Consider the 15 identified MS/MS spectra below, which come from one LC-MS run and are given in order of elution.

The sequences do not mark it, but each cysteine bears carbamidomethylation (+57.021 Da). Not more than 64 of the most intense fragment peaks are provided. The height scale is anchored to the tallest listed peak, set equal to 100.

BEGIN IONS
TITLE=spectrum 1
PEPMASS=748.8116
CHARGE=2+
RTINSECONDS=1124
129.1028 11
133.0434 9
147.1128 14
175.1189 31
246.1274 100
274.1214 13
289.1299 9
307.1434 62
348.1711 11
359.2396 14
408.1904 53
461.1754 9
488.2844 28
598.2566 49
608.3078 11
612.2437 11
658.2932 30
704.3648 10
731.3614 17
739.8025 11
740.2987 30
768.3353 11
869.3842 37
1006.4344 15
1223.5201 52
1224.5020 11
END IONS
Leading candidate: CIGCHTCSITCK
Confidence: 99%
Alternatives: none
Monoisotopic mass: 1495.6040 Da | Bonds covered: 8 of 11 | Observed mass: 1495.609 Da | Residues whose order the peaks leave open: C1-I2, G3-C4, S8-I9
Matched peaks: [(129.1028, "y(1)-H2O"), (133.0434, "a(1)"), (147.1128, "y(1)"), (246.1274, "a(2)"), (274.1214, "b(2)"), (289.1299, "y(2)-H2O"), (307.1434, "y(2)"), (408.1904, "y(3)"), (608.3078, "y(5)"), (612.2437, "y(10)++"), (739.8025, "p-H2O++"), (740.2987, "p-NH3++"), (768.3353, "y(6)"), (869.3842, "y(7)"), (1006.4344, "y(8)")]

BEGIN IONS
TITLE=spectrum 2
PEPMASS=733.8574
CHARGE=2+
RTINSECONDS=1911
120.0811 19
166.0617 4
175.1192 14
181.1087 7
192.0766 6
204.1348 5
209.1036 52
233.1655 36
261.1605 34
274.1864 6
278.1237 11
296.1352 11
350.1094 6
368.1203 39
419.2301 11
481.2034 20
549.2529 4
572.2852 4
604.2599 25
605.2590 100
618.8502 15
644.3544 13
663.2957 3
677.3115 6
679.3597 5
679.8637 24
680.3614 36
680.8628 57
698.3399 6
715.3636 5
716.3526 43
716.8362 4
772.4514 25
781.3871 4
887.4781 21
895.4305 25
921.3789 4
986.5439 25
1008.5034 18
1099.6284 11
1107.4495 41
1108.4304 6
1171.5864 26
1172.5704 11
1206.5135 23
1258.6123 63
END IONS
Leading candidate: AHSYINTYNVER
Confidence: 99%
Alternatives: none
Monoisotopic mass: 1465.6950 Da | Bonds covered: 7 of 11 | Observed mass: 1465.700 Da | Residues whose order the peaks leave open: T7-E11
Matched peaks: [(175.1192, "y(1)"), (181.1087, "a(2)"), (209.1036, "b(2)"), (278.1237, "b(3)-H2O"), (296.1352, "b(3)"), (572.2852, "b(5)"), (698.3399, "y(11)++"), (781.3871, "y(6)"), (895.4305, "y(7)"), (1008.5034, "y(8)"), (1171.5864, "y(9)"), (1258.6123, "y(10)")]
Likely co-fragmented peptide: IFVGEEDQTEDGK (2+, m/z 733.84): y(2) 204.1348, b(2) 261.1605, y(5) 549.2529, y(6) 677.3115, y(8) 921.3789, y(10) 1107.4495, y(11) 1206.5135

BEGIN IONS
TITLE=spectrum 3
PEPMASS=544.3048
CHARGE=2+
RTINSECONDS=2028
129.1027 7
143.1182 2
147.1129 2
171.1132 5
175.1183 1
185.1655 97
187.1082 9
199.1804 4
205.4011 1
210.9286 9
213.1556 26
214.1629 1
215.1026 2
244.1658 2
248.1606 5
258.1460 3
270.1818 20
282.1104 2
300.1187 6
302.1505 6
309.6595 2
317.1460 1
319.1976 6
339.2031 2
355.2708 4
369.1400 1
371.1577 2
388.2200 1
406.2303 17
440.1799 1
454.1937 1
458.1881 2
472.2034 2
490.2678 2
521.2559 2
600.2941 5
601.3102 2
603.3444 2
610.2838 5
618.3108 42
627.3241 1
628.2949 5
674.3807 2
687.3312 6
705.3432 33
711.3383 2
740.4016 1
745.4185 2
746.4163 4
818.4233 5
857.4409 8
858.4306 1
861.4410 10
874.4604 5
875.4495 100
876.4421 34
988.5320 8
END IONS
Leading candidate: VIGLSPDSATK
Confidence: 99%
Alternatives: none
Monoisotopic mass: 1086.5921 Da | Bonds covered: 10 of 10 | Observed mass: 1086.595 Da | Residues whose order the peaks leave open: none
Matched peaks: [(129.1027, "y(1)-H2O"), (143.1182, "int. IG-CO"), (147.1129, "y(1)"), (171.1132, "int. IG"), (185.1655, "a(2)"), (248.1606, "y(2)"), (258.1460, "int. GLS"), (270.1818, "b(3)"), (282.1104, "int. SPD-H2O"), (300.1187, "int. SPD"), (309.6595, "y(6)++"), (319.1976, "y(3)"), (371.1577, "int. PDSA"), (388.2200, "y(4)-H2O"), (406.2303, "y(4)"), (472.2034, "int. PDSAT"), (521.2559, "y(5)"), (600.2941, "y(6)-H2O"), (618.3108, "y(6)"), (687.3312, "y(7)-H2O"), (705.3432, "y(7)"), (818.4233, "y(8)"), (857.4409, "y(9)-H2O"), (875.4495, "y(9)"), (988.5320, "y(10)")]
Likely co-fragmented peptide: DVEAALASGGAK (2+, m/z 544.78): b(2) 215.1026, y(7) 603.3444, y(8) 674.3807, y(9) 745.4185, y(10) 874.4604

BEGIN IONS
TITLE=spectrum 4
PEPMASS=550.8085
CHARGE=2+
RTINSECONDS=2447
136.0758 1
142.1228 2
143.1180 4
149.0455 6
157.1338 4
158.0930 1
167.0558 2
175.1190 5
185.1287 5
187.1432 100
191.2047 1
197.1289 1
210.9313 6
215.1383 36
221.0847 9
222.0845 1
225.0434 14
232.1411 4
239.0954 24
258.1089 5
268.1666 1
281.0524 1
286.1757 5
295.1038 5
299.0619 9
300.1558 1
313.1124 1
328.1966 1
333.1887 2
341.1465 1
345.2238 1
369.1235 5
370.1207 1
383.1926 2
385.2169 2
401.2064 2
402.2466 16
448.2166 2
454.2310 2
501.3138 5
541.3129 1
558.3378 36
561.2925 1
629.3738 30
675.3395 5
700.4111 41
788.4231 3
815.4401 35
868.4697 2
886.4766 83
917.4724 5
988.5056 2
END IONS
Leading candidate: TLADAAGVGLGR
Confidence: 99%
Alternatives: none
Monoisotopic mass: 1099.5986 Da | Bonds covered: 10 of 11 | Observed mass: 1099.602 Da | Residues whose order the peaks leave open: T1-L2
Matched peaks: [(157.1338, "int. LA-CO"), (158.0930, "y(1)-NH3"), (175.1190, "y(1)"), (185.1287, "int. LA"), (187.1432, "a(2)"), (197.1289, "b(2)-H2O"), (215.1383, "b(2)"), (232.1411, "y(2)"), (258.1089, "int. ADA"), (268.1666, "b(3)-H2O"), (286.1757, "b(3)"), (300.1558, "int. LAD"), (328.1966, "y(3)-NH3"), (345.2238, "y(3)"), (383.1926, "b(4)-H2O"), (385.2169, "y(4)-NH3"), (401.2064, "b(4)"), (402.2466, "y(4)"), (454.2310, "b(5)-H2O"), (501.3138, "y(5)"), (541.3129, "y(6)-NH3"), (558.3378, "y(6)"), (629.3738, "y(7)"), (700.4111, "y(8)"), (815.4401, "y(9)"), (868.4697, "y(10)-H2O"), (886.4766, "y(10)")]

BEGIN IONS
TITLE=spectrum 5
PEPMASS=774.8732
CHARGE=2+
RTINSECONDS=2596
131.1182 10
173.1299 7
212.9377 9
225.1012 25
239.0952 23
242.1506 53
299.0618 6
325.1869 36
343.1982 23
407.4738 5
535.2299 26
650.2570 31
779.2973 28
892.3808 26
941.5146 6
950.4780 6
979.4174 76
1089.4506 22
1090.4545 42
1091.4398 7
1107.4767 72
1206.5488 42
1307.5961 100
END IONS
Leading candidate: IQTVQSLEDEACR
Confidence: 99%
Alternatives: none
Monoisotopic mass: 1547.7250 Da | Bonds covered: 8 of 12 | Observed mass: 1547.732 Da | Residues whose order the peaks leave open: I1-Q2, E10-R13
Matched peaks: [(242.1506, "b(2)"), (325.1869, "b(3)-H2O"), (343.1982, "b(3)"), (535.2299, "y(4)"), (650.2570, "y(5)"), (779.2973, "y(6)"), (892.3808, "y(7)"), (979.4174, "y(8)"), (1090.4545, "y(9)-NH3"), (1107.4767, "y(9)"), (1206.5488, "y(10)"), (1307.5961, "y(11)")]

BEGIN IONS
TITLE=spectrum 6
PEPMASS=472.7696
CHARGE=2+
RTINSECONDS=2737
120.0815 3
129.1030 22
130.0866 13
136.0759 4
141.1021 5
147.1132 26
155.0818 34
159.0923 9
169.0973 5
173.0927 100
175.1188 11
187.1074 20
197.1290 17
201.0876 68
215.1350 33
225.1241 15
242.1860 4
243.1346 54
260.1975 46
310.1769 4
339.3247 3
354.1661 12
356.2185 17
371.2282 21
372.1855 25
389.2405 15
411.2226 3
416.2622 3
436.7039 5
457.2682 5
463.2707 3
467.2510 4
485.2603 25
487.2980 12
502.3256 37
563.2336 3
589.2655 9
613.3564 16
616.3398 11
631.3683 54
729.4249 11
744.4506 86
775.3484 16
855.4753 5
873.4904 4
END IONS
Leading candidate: AEIEIELK
Confidence: 99%
Alternatives: none
Monoisotopic mass: 943.5226 Da | Bonds covered: 7 of 7 | Observed mass: 943.525 Da | Residues whose order the peaks leave open: none
Matched peaks: [(129.1030, "y(1)-H2O"), (130.0866, "y(1)-NH3"), (147.1132, "y(1)"), (173.0927, "a(2)"), (201.0876, "b(2)"), (225.1241, "int. EI-H2O"), (242.1860, "y(2)-H2O"), (243.1346, "int. EI"), (260.1975, "y(2)"), (356.2185, "int. IEI"), (371.2282, "y(3)-H2O"), (389.2405, "y(3)"), (485.2603, "int. EIEI"), (502.3256, "y(4)"), (613.3564, "y(5)-H2O"), (631.3683, "y(5)"), (744.4506, "y(6)"), (873.4904, "y(7)")]

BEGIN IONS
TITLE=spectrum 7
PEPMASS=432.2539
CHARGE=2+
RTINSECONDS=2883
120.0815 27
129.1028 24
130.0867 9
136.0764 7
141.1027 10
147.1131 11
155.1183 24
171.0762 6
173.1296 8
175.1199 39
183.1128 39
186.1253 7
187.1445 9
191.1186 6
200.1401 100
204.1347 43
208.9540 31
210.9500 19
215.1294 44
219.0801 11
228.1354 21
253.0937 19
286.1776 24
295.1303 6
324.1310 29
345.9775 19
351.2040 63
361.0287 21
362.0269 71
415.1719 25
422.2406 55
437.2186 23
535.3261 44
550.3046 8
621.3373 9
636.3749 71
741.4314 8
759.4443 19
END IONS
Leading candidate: NLTLAFGK
Confidence: 99%
Alternatives: none
Monoisotopic mass: 862.4913 Da | Bonds covered: 6 of 7 | Observed mass: 862.493 Da | Residues whose order the peaks leave open: N1-L2
Matched peaks: [(120.0815, "Imm-F"), (129.1028, "y(1)-H2O"), (130.0867, "y(1)-NH3"), (147.1131, "y(1)"), (186.1253, "y(2)-H2O"), (200.1401, "a(2)"), (204.1347, "y(2)"), (228.1354, "b(2)"), (286.1776, "int. TLA"), (351.2040, "y(3)"), (422.2406, "y(4)"), (535.3261, "y(5)"), (636.3749, "y(6)")]

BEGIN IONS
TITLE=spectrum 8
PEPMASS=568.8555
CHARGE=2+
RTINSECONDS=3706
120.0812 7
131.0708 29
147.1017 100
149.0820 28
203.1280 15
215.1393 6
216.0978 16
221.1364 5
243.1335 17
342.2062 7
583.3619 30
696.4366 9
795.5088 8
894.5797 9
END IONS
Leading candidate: LEVVLPTLPR
Confidence: 90%
Alternatives: none
Monoisotopic mass: 1135.6965 Da | Bonds covered: 4 of 9 | Observed mass: 1135.696 Da | Residues whose order the peaks leave open: L1-E2, P6-R10
Matched peaks: [(215.1393, "a(2)"), (243.1335, "b(2)"), (342.2062, "b(3)"), (583.3619, "y(5)"), (696.4366, "y(6)"), (795.5088, "y(7)"), (894.5797, "y(8)")]

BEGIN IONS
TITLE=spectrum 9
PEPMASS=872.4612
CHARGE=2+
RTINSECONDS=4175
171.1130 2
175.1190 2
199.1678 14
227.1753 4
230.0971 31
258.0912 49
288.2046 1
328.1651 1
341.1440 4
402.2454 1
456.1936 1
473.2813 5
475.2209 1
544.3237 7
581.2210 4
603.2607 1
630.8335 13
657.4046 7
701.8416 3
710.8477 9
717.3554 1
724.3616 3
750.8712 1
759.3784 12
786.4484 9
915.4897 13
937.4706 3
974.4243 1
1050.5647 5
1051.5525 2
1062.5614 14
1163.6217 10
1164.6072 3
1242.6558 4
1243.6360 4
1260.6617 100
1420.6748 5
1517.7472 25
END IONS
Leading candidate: IIPCPTFEELAANIR
Confidence: 99%
Alternatives: none
Monoisotopic mass: 1742.9025 Da | Bonds covered: 13 of 14 | Observed mass: 1742.908 Da | Residues whose order the peaks leave open: none
Matched peaks: [(175.1190, "y(1)"), (227.1753, "b(2)"), (230.0971, "int. PC-CO"), (258.0912, "int. PC"), (288.2046, "y(2)"), (402.2454, "y(3)"), (456.1936, "int. PCPT"), (473.2813, "y(4)"), (475.2209, "int. PTFE"), (544.3237, "y(5)"), (603.2607, "int. PCPTF"), (630.8335, "y(11)++"), (657.4046, "y(6)"), (701.8416, "y(12)-H2O++"), (710.8477, "y(12)++"), (750.8712, "y(13)-NH3++"), (759.3784, "y(13)++"), (786.4484, "y(7)"), (915.4897, "y(8)"), (1062.5614, "y(9)"), (1163.6217, "y(10)"), (1242.6558, "y(11)-H2O"), (1243.6360, "y(11)-NH3"), (1260.6617, "y(11)"), (1420.6748, "y(12)"), (1517.7472, "y(13)")]

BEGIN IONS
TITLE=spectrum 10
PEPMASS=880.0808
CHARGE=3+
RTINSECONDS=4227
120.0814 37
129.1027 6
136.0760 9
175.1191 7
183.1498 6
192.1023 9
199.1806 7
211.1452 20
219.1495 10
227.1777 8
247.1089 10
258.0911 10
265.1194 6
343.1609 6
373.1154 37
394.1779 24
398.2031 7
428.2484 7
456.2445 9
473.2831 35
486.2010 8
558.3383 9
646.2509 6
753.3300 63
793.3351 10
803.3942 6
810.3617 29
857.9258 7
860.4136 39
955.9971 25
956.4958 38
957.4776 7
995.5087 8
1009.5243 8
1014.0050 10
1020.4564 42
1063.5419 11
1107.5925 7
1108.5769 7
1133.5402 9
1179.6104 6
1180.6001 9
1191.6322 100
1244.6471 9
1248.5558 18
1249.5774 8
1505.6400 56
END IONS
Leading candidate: FANAMQFPIIPCDLCGSQDGLQR
Confidence: 90%
Alternatives: none
Monoisotopic mass: 2637.2138 Da | Bonds covered: 9 of 22 | Observed mass: 2637.221 Da | Residues whose order the peaks leave open: F1-F7, P8-I10, P11-C12, S17-D19, G20-Q22
Matched peaks: [(120.0814, "Imm-F"), (175.1191, "y(1)"), (183.1498, "int. PI-CO"), (199.1806, "int. II-CO"), (211.1452, "int. PI"), (227.1777, "int. II"), (258.0911, "int. PC"), (373.1154, "int. PCD"), (473.2831, "y(4)"), (486.2010, "int. IPCD"), (753.3300, "y(13)++"), (793.3351, "b(7)-NH3"), (803.3942, "y(7)"), (810.3617, "b(7)"), (860.4136, "y(8)"), (1020.4564, "y(9)"), (1133.5402, "y(10)"), (1248.5558, "y(11)"), (1505.6400, "y(13)")]

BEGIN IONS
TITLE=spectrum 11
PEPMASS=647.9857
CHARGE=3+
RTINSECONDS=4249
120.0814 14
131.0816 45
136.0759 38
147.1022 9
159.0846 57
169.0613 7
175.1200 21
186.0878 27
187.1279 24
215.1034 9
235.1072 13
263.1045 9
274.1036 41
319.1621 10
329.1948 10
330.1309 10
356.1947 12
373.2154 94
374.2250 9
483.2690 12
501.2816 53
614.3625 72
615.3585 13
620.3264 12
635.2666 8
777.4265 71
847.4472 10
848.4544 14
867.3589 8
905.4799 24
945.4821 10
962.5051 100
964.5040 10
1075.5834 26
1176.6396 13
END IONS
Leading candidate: SADVDFMTIGQYLQPTR
Confidence: 99%
Alternatives: none
Monoisotopic mass: 1940.9302 Da | Bonds covered: 11 of 16 | Observed mass: 1940.935 Da | Residues whose order the peaks leave open: S1-D3, V4-F6, P15-T16
Matched peaks: [(120.0814, "Imm-F"), (131.0816, "a(2)"), (136.0759, "Imm-Y"), (175.1200, "y(1)"), (186.0878, "int. GQ"), (215.1034, "int. DV"), (235.1072, "int. DF-CO"), (263.1045, "int. DF"), (274.1036, "b(3)"), (330.1309, "int. DVD"), (356.1947, "y(3)-NH3"), (373.2154, "y(3)"), (483.2690, "y(4)-H2O"), (501.2816, "y(4)"), (614.3625, "y(5)"), (635.2666, "b(6)"), (777.4265, "y(6)"), (867.3589, "b(8)"), (905.4799, "y(7)"), (945.4821, "y(8)-NH3"), (962.5051, "y(8)"), (1075.5834, "y(9)"), (1176.6396, "y(10)")]

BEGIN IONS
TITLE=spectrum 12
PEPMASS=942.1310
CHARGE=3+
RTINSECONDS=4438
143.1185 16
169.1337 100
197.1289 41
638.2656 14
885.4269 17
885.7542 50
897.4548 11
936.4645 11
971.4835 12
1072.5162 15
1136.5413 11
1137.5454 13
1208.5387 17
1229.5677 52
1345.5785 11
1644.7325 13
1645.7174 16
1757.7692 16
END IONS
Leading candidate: AVPVGEGAMAAIIGLEHGDVEAVCMEAK
Confidence: 90%
Alternatives: none
Monoisotopic mass: 2823.3605 Da | Bonds covered: 9 of 27 | Observed mass: 2823.371 Da | Residues whose order the peaks leave open: A1-V2, P3-V4, G5-E6, G7-A8, M9-A10, A11-I13, G14-E16, G18-V23, C24-K28
Matched peaks: [(143.1185, "a(2)"), (638.2656, "y(5)"), (885.4269, "y(26)+++"), (885.7542, "y(26)+++ M+1"), (936.4645, "p-NH3+++"), (971.4835, "y(18)++"), (1072.5162, "y(20)++"), (1136.5413, "y(22)++"), (1208.5387, "y(11)"), (1229.5677, "y(24)++"), (1345.5785, "y(12)"), (1644.7325, "y(15)")]

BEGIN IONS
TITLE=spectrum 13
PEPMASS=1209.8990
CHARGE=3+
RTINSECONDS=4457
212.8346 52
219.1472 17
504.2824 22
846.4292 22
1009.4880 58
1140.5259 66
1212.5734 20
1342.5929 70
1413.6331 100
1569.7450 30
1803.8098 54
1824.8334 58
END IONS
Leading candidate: FVGEDGQTIEHEVYQAPSAGVAMAMYNLDESIR
Confidence: 90%
Alternatives: none
Monoisotopic mass: 3626.6657 Da | Bonds covered: 8 of 32 | Observed mass: 3626.675 Da | Residues whose order the peaks leave open: F1-E12, V13-A16, P17-A19, G20-V21, A22-A24, N27-D29, E30-R33
Matched peaks: [(219.1472, "a(2)"), (504.2824, "y(4)"), (846.4292, "y(7)"), (1009.4880, "y(8)"), (1140.5259, "y(9)"), (1342.5929, "b(12)"), (1413.6331, "y(12)"), (1569.7450, "y(14)"), (1803.8098, "b(16)"), (1824.8334, "y(17)")]

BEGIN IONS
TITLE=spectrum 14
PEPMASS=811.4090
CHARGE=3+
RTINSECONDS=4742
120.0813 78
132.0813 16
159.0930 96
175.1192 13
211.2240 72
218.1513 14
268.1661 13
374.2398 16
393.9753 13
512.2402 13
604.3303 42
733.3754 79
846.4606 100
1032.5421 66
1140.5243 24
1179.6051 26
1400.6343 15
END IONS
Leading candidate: GPLMTPIDADEIFWLETEGVAK
Confidence: 90%
Alternatives: none
Monoisotopic mass: 2431.1981 Da | Bonds covered: 9 of 21 | Observed mass: 2431.205 Da | Residues whose order the peaks leave open: G1-L3, M4-E11, T17-E18, G19-V20, A21-K22
Matched peaks: [(120.0813, "Imm-F"), (159.0930, "Imm-W"), (218.1513, "y(2)"), (268.1661, "b(3)"), (374.2398, "y(4)"), (604.3303, "y(6)"), (733.3754, "y(7)"), (846.4606, "y(8)"), (1032.5421, "y(9)"), (1140.5243, "b(11)"), (1179.6051, "y(10)")]

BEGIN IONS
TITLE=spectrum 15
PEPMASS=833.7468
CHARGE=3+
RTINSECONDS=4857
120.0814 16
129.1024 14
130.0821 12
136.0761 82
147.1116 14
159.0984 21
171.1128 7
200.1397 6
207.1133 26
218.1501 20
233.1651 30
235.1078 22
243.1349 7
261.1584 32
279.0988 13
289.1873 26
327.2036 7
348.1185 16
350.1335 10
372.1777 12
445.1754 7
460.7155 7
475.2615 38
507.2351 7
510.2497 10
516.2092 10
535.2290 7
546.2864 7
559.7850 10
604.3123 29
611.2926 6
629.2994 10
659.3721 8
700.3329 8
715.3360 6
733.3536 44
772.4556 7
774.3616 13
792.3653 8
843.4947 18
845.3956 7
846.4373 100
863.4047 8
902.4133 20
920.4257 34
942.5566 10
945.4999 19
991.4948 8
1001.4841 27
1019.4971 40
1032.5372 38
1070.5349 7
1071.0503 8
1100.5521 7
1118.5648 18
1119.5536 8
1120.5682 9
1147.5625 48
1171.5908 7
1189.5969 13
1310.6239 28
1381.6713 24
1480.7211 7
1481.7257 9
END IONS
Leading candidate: YAGGWGSIAGVVAYDSVIEEWAAK
Confidence: 99%
Alternatives: none
Monoisotopic mass: 2498.2118 Da | Bonds covered: 18 of 23 | Observed mass: 2498.219 Da | Residues whose order the peaks leave open: Y1-A2, G3-W5, G6-I8
Matched peaks: [(129.1024, "y(1)-H2O"), (136.0761, "Imm-Y"), (147.1116, "y(1)"), (171.1128, "int. VA"), (200.1397, "y(2)-H2O"), (207.1133, "a(2)"), (218.1501, "y(2)"), (235.1078, "b(2)"), (243.1349, "int. IE"), (279.0988, "int. YD"), (289.1873, "y(3)"), (327.2036, "int. AGVV"), (350.1335, "int. AYD"), (372.1777, "int. IEE"), (445.1754, "int. EEW"), (475.2615, "y(4)"), (507.2351, "a(5)"), (516.2092, "int. EEWA"), (535.2290, "b(5)"), (604.3123, "y(5)"), (715.3360, "y(6)-H2O"), (733.3536, "y(6)"), (774.3616, "b(8)-H2O"), (792.3653, "b(8)"), (845.3956, "b(9)-H2O"), (846.4373, "y(7)"), (863.4047, "b(9)"), (902.4133, "b(10)-H2O"), (920.4257, "b(10)"), (945.4999, "y(8)"), (991.4948, "a(11)"), (1001.4841, "b(11)-H2O"), (1019.4971, "b(11)"), (1032.5372, "y(9)"), (1100.5521, "b(12)-H2O"), (1118.5648, "b(12)"), (1147.5625, "y(10)"), (1171.5908, "b(13)-H2O"), (1189.5969, "b(13)"), (1310.6239, "y(11)"), (1381.6713, "y(12)"), (1480.7211, "y(13)"), (1481.7257, "y(13) M+1")]

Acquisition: Taxon: Brucella abortus. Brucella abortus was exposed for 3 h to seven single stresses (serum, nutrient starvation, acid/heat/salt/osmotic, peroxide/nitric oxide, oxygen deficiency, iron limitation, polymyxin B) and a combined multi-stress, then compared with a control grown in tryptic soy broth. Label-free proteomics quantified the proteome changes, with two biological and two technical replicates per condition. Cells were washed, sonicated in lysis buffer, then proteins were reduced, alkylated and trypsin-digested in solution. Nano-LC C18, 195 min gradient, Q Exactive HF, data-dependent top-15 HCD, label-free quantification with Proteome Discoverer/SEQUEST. The sample: strain: 104-M; material: cells. Cleaved with trypsin.